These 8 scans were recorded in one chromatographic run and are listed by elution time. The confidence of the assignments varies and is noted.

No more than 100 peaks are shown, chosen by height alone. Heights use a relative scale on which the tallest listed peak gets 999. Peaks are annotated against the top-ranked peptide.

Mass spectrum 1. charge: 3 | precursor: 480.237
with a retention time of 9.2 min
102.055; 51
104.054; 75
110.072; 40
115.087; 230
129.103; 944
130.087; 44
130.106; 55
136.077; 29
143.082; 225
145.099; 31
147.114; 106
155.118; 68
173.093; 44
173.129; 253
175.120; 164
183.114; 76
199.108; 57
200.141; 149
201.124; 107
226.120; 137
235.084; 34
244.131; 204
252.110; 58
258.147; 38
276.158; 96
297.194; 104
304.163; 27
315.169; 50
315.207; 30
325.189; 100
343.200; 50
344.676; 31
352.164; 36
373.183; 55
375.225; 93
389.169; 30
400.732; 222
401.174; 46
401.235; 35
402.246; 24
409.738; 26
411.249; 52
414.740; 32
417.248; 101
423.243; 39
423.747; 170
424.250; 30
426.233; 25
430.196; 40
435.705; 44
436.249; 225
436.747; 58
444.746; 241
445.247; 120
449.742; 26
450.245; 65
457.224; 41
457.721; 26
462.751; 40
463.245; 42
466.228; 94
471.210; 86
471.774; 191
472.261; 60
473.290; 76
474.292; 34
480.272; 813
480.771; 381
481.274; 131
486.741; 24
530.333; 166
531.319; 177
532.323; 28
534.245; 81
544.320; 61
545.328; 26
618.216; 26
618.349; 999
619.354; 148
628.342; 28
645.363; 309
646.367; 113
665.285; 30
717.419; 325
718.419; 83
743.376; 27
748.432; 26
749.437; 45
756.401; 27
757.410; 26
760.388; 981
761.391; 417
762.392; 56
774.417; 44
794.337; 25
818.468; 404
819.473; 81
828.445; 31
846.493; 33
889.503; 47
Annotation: y1 +R = 175.120 | y3 +NI = 402.246 | y4 +A = 473.290 | y5 +A = 544.320 | y6 +T = 645.363 | y7 +E = 774.417 | b2 +NH = 252.110 | b5 +PGQ = 534.245 | b6 +M = 665.285 | b7 +E = 794.337 | y6-NH3 = 628.342 | y7-H2O = 756.401 | b2-NH3 = 235.084 | E immonium = 102.055 | M immonium = 104.054 | H immonium = 110.072 | y5+i = 545.328 | y6+i = 646.367 | y7-H2O+i = 757.410
Candidate peptides: {"NHPGQMETAANIR": 0.90}
PTMs: none; Molecular formula: C58H95N21O20S; Bonds covered: 8 of 12; Order not fixed by the main ion series: N1-H2, P3-Q5, N11-I12
Probable second peptide in the scan: AATVSGVVEK [z=2] - b2 = 143.082 | y1 = 147.114 | b3 = 244.131 | y2 = 276.158 | b4 = 343.200 | y3 = 375.225 | y4 = 474.292 | y5 = 531.319 | y6 = 618.349 | y7 = 717.419 | y8 = 818.468 | y9 = 889.503

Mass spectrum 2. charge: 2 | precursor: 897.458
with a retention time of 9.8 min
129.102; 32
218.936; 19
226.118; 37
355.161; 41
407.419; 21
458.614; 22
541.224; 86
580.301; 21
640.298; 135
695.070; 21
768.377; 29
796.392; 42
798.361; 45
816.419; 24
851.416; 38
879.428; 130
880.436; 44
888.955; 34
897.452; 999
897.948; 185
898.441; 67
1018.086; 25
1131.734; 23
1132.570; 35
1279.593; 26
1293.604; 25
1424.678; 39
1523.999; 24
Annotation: y7 = 816.419 | y10 +STQ = 1132.570 | y12 +EY = 1424.678 | y1-H2O = 129.102 | prec-NH3²⁺ = 888.955 | prec²⁺ = 897.452 | prec²⁺+i = 897.948
Candidate peptides: {"KLQEYSTQANDQQIK": 0.60}

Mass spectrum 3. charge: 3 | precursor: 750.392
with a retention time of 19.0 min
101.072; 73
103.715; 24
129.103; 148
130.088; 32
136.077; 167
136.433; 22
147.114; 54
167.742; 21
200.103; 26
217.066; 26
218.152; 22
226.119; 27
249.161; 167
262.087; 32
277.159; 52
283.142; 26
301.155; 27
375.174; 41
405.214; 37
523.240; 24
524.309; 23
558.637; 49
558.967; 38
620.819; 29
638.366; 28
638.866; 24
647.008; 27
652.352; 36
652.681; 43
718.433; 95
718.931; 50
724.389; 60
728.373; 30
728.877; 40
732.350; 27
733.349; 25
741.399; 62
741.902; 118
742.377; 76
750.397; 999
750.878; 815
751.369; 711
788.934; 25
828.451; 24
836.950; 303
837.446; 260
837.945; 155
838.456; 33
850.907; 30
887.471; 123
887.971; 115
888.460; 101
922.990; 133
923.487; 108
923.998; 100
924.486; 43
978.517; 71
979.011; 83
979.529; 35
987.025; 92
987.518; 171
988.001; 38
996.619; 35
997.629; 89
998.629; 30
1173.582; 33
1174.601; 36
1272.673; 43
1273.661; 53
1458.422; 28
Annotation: y1 +K = 147.114 | y2 +A = 218.152 | y11²⁺ = 638.366 | y13²⁺ +GD = 724.389 | y15²⁺ +PQ = 836.950 | y16²⁺ +T = 887.471 | y17²⁺ +A = 922.990 | y18²⁺ +Q = 987.025 | b2 +YL = 277.159 | b3 +Q = 405.214 | y1-H2O = 129.103 | y1-NH3 = 130.088 | y18-NH3²⁺ = 978.517 | a2 = 249.161 | prec³⁺ = 750.397 | int. QA = 200.103 | int. PQ = 226.119 | int. PQG = 283.142 | int. QAT = 301.155 | Q immonium = 101.072 | Y immonium = 136.077 | y11²⁺+i = 638.866 | y15²⁺+i = 837.446 | y15²⁺+2i = 837.945 | y16²⁺+i = 887.971 | y17²⁺+i = 923.487 | y18-NH3²⁺+i = 979.011 | y18²⁺+i = 987.518
Candidate peptides: {"YLQATPQGDVARQQLQYAAK": 0.90}
PTMs: none; Molecular formula: C99H157N29O31; Bonds covered: 8 of 19; Order not fixed by the main ion series: Y1-L2, P6-Q7, G8-D9, V10-A18

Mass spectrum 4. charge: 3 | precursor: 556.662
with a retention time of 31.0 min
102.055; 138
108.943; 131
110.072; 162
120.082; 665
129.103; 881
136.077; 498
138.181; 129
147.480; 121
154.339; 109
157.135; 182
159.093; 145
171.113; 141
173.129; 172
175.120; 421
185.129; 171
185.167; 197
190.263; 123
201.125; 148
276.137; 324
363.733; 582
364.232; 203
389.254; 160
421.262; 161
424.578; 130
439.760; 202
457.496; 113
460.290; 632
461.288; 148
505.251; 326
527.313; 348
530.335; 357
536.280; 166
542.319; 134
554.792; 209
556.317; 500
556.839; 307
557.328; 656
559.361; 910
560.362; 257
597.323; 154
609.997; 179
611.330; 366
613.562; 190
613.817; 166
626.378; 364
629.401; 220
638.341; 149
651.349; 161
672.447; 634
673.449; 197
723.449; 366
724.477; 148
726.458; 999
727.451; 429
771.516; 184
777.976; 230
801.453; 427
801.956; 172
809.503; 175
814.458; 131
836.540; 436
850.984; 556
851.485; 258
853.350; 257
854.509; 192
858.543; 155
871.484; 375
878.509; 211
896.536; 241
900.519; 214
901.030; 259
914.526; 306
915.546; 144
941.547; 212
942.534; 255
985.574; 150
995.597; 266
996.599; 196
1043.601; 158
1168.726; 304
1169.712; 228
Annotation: y1 +R = 175.120 | y4 +ELL = 530.335 | y5 +V = 629.401 | y6 +P = 726.458 | y6²⁺ = 363.733 | y8 +GA = 854.509 | y9 +S = 941.547 | b4 = 527.313 | b5 +V = 626.378 | b7 +TS = 814.458 | b8 +G = 871.484 | b9 +A = 942.534 | a9 = 914.526 | E immonium = 102.055 | W immonium = 159.093 | y6²⁺+i = 364.232
Candidate peptides: {"RLAWVTSGAPVELLR": 0.99}
PTMs: none; Molecular formula: C76H126N22O20; Bonds covered: 9 of 14; Order not fixed by the main ion series: R1-W4, E12-L14
Probable second peptide in the scan: LSGLKPNVSVLVATIR [z=3] - b2 = 201.125 | y3 = 389.254 | y4 = 460.290 | y5 = 559.361 | y6 = 672.447 | y7 = 771.516 | y8 = 858.543 | b10 = 995.597

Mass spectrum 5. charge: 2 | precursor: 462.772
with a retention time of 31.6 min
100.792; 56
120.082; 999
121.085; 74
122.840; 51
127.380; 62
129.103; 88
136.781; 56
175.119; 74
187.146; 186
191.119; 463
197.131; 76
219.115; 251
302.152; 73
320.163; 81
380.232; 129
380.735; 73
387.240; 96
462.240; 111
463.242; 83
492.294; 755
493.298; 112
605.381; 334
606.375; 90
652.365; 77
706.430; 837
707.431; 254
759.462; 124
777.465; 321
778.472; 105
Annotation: y1 +R = 175.119 | y4 +GLF = 492.294 | y5 +L = 605.381 | y6 +T = 706.430 | y7 +A = 777.465 | b2 +FA = 219.115 | b3 +T = 320.163 | y7-H2O = 759.462 | y7-H2O²⁺ = 380.232 | b3-H2O = 302.152 | a2 = 191.119 | F immonium = 120.082 | F immonium+i = 121.085 | y7-H2O²⁺+i = 380.735 | y4+i = 493.298 | y6+i = 707.431 | y7+i = 778.472
Candidate peptides: {"FATLGLFR": 0.99}
PTMs: none; Molecular formula: C45H69N11O10; Bonds covered: 5 of 7; Order not fixed by the main ion series: G5-F7

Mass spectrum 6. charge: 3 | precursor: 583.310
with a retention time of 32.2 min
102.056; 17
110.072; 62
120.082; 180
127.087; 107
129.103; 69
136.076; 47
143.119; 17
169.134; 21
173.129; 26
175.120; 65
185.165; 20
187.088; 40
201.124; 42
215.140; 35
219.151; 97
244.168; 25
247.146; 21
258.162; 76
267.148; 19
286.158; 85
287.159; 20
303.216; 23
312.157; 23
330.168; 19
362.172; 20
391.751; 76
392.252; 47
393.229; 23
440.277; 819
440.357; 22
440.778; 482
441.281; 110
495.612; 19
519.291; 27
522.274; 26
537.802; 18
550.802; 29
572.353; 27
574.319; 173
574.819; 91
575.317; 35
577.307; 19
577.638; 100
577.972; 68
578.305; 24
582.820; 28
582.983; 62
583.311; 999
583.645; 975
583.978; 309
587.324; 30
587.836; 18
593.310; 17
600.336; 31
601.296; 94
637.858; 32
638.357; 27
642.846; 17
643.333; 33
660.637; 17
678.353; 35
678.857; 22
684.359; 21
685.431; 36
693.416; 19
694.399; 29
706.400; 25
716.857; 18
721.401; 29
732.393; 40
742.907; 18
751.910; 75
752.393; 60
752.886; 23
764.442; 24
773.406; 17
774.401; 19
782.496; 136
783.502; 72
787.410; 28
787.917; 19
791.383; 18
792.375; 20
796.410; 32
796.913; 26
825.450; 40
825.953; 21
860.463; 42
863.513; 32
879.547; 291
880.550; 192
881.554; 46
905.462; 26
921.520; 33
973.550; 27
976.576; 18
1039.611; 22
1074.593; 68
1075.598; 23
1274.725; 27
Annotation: y1 +R = 175.120 | y3 +FA = 393.229 | y4 +E = 522.274 | y5 +A = 593.310 | y6 +L = 706.400 | y10²⁺ = 574.319 | y14²⁺ = 796.410 | b5 = 601.296 | b12²⁺ = 678.353 | b14²⁺ +FA = 787.410 | prec-H2O³⁺ = 577.307 | prec-NH3³⁺ = 577.638 | prec³⁺ = 583.311 | E immonium = 102.056 | F immonium = 120.082 | y10²⁺+i = 574.819 | y10²⁺+2i = 575.317 | prec-NH3³⁺+i = 577.972 | prec-NH3³⁺+2i = 578.305 | prec³⁺+i = 583.645 | prec³⁺+2i = 583.978 | b12²⁺+i = 678.857 | b14²⁺+i = 787.917 | y14²⁺+i = 796.913
Candidate peptides: {"RSELDGLRDLAEFAR": 0.99}
PTMs: none; Molecular formula: C74H122N24O25; Bonds covered: 7 of 14; Order not fixed by the main ion series: S2-D5, G6-D9, F13-A14
Probable second peptide in the scan: VFDLTVTLQNVTDRK [z=3] - b2 = 247.146 | y2 = 303.216 | b3 = 362.172 | y4 = 519.291 | y7 = 860.463 | y8 = 973.550 | y9 = 1074.593

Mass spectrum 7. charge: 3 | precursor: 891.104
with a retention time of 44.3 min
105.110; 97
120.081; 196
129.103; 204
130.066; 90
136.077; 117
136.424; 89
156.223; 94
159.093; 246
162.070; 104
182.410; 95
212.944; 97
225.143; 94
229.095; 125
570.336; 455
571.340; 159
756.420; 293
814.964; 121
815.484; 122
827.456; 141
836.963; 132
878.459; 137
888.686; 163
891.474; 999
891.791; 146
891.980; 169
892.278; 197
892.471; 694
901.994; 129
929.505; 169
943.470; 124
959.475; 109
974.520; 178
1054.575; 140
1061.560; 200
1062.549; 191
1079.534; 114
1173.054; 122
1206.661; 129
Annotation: y5 = 570.336 | y6 +W = 756.420 | y7 +A = 827.456 | y8 +F = 974.520 | y9 +S = 1061.560 | b2 +NN = 229.095 | F immonium = 120.081 | W immonium = 159.093 | y5+i = 571.340
Candidate peptides: {"NNTDPSHLGLFNNWSFAWPANIR": 0.90}
PTMs: none; Molecular formula: C122H171N35O34; Bonds covered: 6 of 22; Order not fixed by the main ion series: T3-W14, P19-R23

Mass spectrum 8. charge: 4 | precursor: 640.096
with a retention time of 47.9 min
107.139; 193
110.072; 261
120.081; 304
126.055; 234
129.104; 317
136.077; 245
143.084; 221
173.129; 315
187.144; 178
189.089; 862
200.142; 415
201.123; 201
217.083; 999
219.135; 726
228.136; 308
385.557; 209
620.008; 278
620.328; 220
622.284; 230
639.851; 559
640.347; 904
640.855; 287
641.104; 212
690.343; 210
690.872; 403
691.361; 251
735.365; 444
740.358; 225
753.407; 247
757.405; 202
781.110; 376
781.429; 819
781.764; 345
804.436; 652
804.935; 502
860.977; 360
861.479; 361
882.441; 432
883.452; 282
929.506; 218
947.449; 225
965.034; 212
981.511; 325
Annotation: y6 = 753.407 | y7 +E = 882.441 | y8 +V = 981.511 | y12²⁺ = 690.872 | y15²⁺ +GAV = 804.436 | y16²⁺ +L = 860.977 | y17²⁺ +H = 929.506 | y17³⁺ = 620.008 | y18²⁺ +A = 965.034 | y22³⁺ = 781.110 | b2 +SE = 217.083 | a2 = 189.089 | int. VT-CO = 173.129 | int. VT = 201.123 | int. GAV = 228.136 | H immonium = 110.072 | y15²⁺+i = 804.935 | y16²⁺+i = 861.479
Candidate peptides: {"SEADILAHLGAVTGQIVEHELQAR": 0.90}
PTMs: none; Molecular formula: C110H181N33O37; Bonds covered: 9 of 23; Order not fixed by the main ion series: S1-E2, A3-L6, G10-V12, T13-I16, H19-R24

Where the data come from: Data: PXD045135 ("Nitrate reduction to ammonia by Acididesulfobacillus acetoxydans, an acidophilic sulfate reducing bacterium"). Organism: Acididesulfobacillus acetoxydans. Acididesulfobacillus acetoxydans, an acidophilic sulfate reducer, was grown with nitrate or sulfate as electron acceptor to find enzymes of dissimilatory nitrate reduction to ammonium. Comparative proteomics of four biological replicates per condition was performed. Sample details: strain: DSM 29876; material: cells; medium: anoxic basal medium with glycerol and yeast extract; time: mid-exponential phase; treatment: nitrate as electron acceptor (20 mM nitrate). Proteins were proteolysed with trypsin. Acquisition details: instrument Orbitrap Exploris 480, fragmentation HCD.